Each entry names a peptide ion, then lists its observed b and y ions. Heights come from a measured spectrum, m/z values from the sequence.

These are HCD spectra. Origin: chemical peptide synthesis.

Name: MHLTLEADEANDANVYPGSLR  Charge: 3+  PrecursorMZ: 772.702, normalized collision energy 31
175.119 11 y1
265.158 15 y5 2+
269.107 26 b2
288.203 3 y2
346.690 2 y6 2+
375.235 2 y3
382.191 20 b3
398.705 2 b7 2+
432.257 12 y4
456.218 5 b8 2+
483.238 11 b4
520.740 9 b9 2+
529.309 100 y5
556.258 3 b10 2+
596.323 10 b5
670.793 7 b12 2+
692.373 83 y6
725.365 21 b6
791.441 26 y7
796.402 13 b7
905.484 43 y8
911.429 20 b8
917.434 2 y17 2+
976.521 19 y9
1040.472 18 b9
1091.548 8 y10
1111.509 12 b10
1205.591 6 y11
1225.552 3 b11
1340.579 3 b12
1411.616 4 b13
1525.659 4 b14

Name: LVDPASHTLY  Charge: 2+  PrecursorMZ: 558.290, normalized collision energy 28
182.081 20 y1
213.160 63 b2
295.165 3 y2
328.187 44 b3
394.701 20 y7 2+
396.213 1 y3
411.211 4 b8 2+
425.239 1 b4
452.214 14 y8 2+
467.753 3 b9 2+
496.277 1 b5
501.748 1 y9 2+
533.272 8 y4
583.309 1 b6
620.304 9 y5
691.341 7 y6
720.367 1 b7
788.394 89 y7
821.415 6 b8
903.421 100 y8
934.499 8 b9
1002.489 9 y9

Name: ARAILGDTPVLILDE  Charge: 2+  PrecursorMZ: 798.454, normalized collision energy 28
148.060 12 y1
228.146 1 b2
263.087 39 y2
299.183 1 b3
376.171 36 y3
399.727 2 b8 2+
412.267 6 b4
448.253 11 b9 2+
489.255 12 y4
497.788 42 b10 2+
525.351 9 b5
554.330 100 b11 2+
582.372 2 b6
602.340 8 y5
610.872 51 b12 2+
667.414 6 b13 2+
697.399 13 b7
724.927 2 b14 2+
798.447 27 b8
798.461 27 y7
895.500 1 b9
899.508 1 y8
994.568 48 b10
1071.557 1 y10
1107.652 66 b11
1184.641 1 y11
1220.736 53 b12
1333.820 10 b13
1448.847 1 b14

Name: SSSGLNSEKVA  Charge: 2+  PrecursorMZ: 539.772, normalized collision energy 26
175.071 58 b2
189.123 41 y2
262.103 3 b3
317.218 22 y3
319.125 13 b4
380.714 6 y7 2+
409.224 3 y8 2+
432.209 23 b5
445.714 25 b9 2+
452.740 29 y9 2+
495.249 25 b10 2+
496.256 13 y10 2+
533.293 38 y5
546.252 11 b6
633.284 5 b7
647.336 98 y6
760.420 20 y7
762.326 29 b8
817.441 59 y8
890.421 65 b9
904.473 100 y9
989.490 15 b10
991.505 7 y10

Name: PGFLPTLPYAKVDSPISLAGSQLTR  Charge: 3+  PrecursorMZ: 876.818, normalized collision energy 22
155.081 3 b2
175.119 6 y1
302.150 28 b3
415.234 55 b4
571.830 7 y11 2+
604.341 4 y5
642.871 6 b12 2+
661.363 19 y6
700.385 13 b13 2+
726.419 22 b7
732.400 19 y7
743.901 6 b14 2+
786.441 3 y15 2+
845.484 9 y8
932.516 12 y9
949.027 7 b18 2+
952.018 40 y18 2+
984.546 9 b19 2+
1008.560 6 y19 2+
1107.610 100 y21 2+
1142.653 7 y11
1164.152 5 y22 2+
1229.685 10 y12

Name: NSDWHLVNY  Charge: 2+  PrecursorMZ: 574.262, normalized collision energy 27
182.081 72 y1
202.082 36 b2
296.124 75 y2
317.109 9 b3
377.169 5 b6 2+
395.193 3 y3
426.704 5 b7 2+
483.725 10 b8 2+
640.247 25 b5
645.336 10 y5
753.331 52 b6
831.415 15 y6
852.400 100 b7
946.442 33 y7
966.443 47 b8
1033.474 15 y8

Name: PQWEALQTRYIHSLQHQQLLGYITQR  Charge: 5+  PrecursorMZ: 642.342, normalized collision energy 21
175.119 3 y1
202.616 4 y3 2+
226.119 23 b2
259.158 16 y4 2+
303.178 10 y2
340.690 13 y5 2+
369.201 13 y6 2+
404.225 72 y3
412.198 2 b3
425.743 10 y7 2+
482.285 3 y8 2+
508.597 7 b12 3+
517.309 49 y4
537.607 4 b13 3+
546.314 2 y9 2+
555.788 5 b9 2+
575.302 3 b14 3+
610.343 7 y10 2+
617.988 1 b15 3+
663.674 13 b16 3+
680.373 22 y5
693.862 3 b11 2+
706.361 7 b17 3+
737.394 100 y6
742.902 5 y12 2+
749.047 33 b18 3+
762.391 4 b12 2+
786.742 47 b19 3+
824.436 15 b20 3+
842.960 4 y14 2+
843.443 40 b21 3+
850.478 24 y7
897.798 13 b22 3+
963.562 5 y8

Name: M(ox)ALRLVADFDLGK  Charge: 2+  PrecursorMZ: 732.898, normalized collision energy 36
147.113 42 y1
204.134 100 y2
317.218 48 y3
432.245 7 y4
443.744 7 b8 2+
579.314 15 y5
700.417 5 b6
765.378 7 y7
771.455 8 b7
886.482 28 b8
1148.577 52 b10
1261.661 9 b11

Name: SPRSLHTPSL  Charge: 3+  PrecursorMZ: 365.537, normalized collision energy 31
110.071 67 imm(H)
132.102 80 y1
185.092 10 b2
219.134 13 y2
339.688 100 b6 2+
390.212 87 b7 2+
417.234 13 y4
438.738 20 b8 2+
541.309 68 b5
678.368 55 b6
779.416 21 b7

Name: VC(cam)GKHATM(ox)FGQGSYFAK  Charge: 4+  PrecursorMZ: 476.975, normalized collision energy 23
147.113 29 y1
183.113 11 y3 2+
218.150 18 y2
260.106 18 b2
264.644 7 y4 2+
301.139 8 b8 3+
308.160 16 y5 2+
336.671 7 y6 2+
350.162 10 b9 3+
365.218 39 y3
369.169 25 b10 3+
411.855 16 b11 3+
430.862 15 b12 3+
451.205 32 b8 2+
524.739 37 b9 2+
528.282 65 y4
553.250 76 b10 2+
602.608 18 y16 3+
615.314 50 y5
617.279 29 b11 2+
645.790 27 b12 2+
672.335 100 y6
689.306 10 b13 2+
800.394 14 y7

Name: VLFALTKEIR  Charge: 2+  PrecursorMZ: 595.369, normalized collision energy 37
175.119 90 y1
213.160 47 b2
288.203 23 y2
360.228 18 b3
380.240 19 y6 2+
415.758 19 y7 2+
417.246 14 y3
489.293 40 y8 2+
545.341 35 y4
646.388 70 y5
759.472 54 y6
830.509 67 y7
977.578 100 y8
1090.662 11 y9

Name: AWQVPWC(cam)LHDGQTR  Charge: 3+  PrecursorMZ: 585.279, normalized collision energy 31
175.119 6 y1
258.124 21 b2
276.167 1 y2
357.170 1 y6 2+
386.182 13 b3
461.247 11 y4
485.251 1 b4
493.727 8 y8 2+
576.274 10 y5
586.767 15 y9 2+
635.293 100 y10 2+
684.828 19 y11 2+
713.333 17 y6
739.835 5 b12 2+
826.417 12 y7
986.447 16 y8
1172.527 5 y9
1269.579 12 y10

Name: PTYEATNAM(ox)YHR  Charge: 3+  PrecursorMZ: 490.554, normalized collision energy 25
175.119 3 y1
199.108 8 b2
312.178 2 y2
347.160 3 y5 2+
404.182 2 y6 2+
454.706 14 y7 2+
475.241 9 y3
490.224 100 y8 2+
554.746 6 y9 2+
562.251 5 b5
622.277 7 y4
636.277 21 y10 2+
686.801 15 y11 2+
693.314 4 y5
777.341 3 b7
807.357 3 y6
848.378 2 b8
908.404 2 y7
979.441 2 y8

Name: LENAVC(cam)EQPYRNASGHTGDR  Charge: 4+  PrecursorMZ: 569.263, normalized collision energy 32
175.119 24 y1
243.134 54 b2
293.141 3 y5 2+
321.651 4 y6 2+
347.167 4 y3
357.177 17 b3
365.167 4 y7 2+
428.214 12 b4
444.213 9 y12 3+
448.215 19 y4
535.758 8 y10 2+
583.257 48 y15 3+
585.274 6 y5
616.280 34 y16 3+
617.290 12 y11 2+
639.959 15 y17 3+
642.295 13 y6
643.295 9 b17 3+
665.816 80 y12 2+
677.973 11 y18 3+
729.327 11 y7
729.845 26 y13 2+
794.367 35 y14 2+
874.382 100 y15 2+
923.916 32 y16 2+
959.435 6 y17 2+
964.439 14 b17 2+